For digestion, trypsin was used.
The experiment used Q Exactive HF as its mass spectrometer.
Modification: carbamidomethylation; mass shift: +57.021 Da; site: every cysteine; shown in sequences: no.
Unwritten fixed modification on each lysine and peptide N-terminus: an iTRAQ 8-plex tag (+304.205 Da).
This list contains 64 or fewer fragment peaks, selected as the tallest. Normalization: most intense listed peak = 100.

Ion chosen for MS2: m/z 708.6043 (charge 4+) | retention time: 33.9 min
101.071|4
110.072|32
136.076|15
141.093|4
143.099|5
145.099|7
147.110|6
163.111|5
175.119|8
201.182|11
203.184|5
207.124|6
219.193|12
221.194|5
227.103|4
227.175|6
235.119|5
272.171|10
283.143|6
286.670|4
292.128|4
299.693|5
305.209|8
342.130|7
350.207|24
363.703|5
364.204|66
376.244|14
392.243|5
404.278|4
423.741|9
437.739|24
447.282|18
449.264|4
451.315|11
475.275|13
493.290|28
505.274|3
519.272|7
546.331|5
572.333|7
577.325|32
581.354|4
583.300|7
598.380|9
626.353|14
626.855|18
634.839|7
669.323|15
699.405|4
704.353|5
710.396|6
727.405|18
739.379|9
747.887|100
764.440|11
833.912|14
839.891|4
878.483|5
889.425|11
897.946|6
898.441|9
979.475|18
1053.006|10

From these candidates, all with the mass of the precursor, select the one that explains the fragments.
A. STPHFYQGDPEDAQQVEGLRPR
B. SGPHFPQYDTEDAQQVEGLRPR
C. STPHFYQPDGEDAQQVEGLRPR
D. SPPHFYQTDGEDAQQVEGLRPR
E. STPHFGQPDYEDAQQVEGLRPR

A.

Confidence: 0.99
Labelled peaks:
747.887 → y13^2
364.204 → b4^2
577.325 → y10^2
110.072 → immonium H
493.290 → b2
437.739 → b5^2
727.405 → b4
979.475 → y17^2
136.076 → immonium Y
669.323 → b9^2
833.912 → y15^2
475.275 → b2-18
889.425 → y16-17^2
272.171 → y2
1053.006 → b16^2
739.379 → y13-17^2
898.441 → y16^2 13C
598.380 → y5
175.119 → y1
572.333 → b3-18
519.272 → b6^2
583.300 → b7^2
342.130 → internal DPE
634.839 → y11^2
207.124 → internal PH-28
897.946 → y16^2
710.396 → y6-17
235.119 → internal PH
392.243 → b1
299.693 → y5^2
704.353 → p-17^4
227.103 → internal PE
101.071 → immonium Q
699.405 → a4
581.354 → y5-17
839.891 → b12^2
292.128 → internal YQ